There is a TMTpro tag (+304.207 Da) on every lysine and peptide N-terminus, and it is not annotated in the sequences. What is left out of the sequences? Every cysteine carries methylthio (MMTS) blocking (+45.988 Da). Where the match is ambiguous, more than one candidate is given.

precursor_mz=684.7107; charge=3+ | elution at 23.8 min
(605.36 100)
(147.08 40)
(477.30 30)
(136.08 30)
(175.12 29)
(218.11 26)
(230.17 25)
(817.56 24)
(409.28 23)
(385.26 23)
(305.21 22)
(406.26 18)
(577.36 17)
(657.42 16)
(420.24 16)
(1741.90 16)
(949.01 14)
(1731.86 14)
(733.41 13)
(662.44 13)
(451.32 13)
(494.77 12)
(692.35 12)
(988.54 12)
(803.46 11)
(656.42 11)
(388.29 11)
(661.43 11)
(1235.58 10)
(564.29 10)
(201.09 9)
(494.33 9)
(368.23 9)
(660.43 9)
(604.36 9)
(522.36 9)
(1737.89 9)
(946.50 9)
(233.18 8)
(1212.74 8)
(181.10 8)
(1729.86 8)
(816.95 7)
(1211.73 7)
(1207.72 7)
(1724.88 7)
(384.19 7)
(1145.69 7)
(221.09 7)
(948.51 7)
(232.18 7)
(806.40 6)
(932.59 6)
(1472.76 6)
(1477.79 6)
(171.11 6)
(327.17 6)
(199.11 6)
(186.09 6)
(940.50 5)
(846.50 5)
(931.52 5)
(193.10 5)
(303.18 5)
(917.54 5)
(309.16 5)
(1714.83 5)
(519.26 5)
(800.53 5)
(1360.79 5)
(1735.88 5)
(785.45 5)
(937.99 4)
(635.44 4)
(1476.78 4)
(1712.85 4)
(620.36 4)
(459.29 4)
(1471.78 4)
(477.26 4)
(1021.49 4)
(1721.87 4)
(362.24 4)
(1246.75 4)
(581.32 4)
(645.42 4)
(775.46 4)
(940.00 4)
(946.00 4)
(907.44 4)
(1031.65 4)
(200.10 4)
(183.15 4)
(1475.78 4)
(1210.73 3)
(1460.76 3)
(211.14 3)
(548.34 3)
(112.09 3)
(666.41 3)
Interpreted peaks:
y1: 175.12
y3: 385.26
y4: 817.56
y4^2: 409.28
y5: 932.59
y6: 1031.65
y7: 1145.69
y8: 1246.75
y9: 1360.79
y12^2: 816.95
b1: 420.24
b2: 477.26
b3: 564.29
b4: 692.35
b5: 806.40
b6: 907.44
b7: 1021.49
b9: 1235.58
y3-NH3: 368.23
y4-NH3: 800.53
imm R-NH3: 112.09
tag ion: 305.21
First choice: DGSQNTNVDKPLR
Confidence: 0.99
Could also be: none
Calculated mass: 2051.1257 Da; Cleavages seen: 11 of 12; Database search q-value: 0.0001; Termini: one end was not made by the enzyme

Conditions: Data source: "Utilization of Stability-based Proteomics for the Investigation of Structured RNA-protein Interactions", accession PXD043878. The biological source of the sample is Homo sapiens. Conditions of this sample: strain: LNCaP; material: nuclear lysate. Protease used: trypsin. MS/MS on Orbitrap Exploris 480, fragmentation by HCD.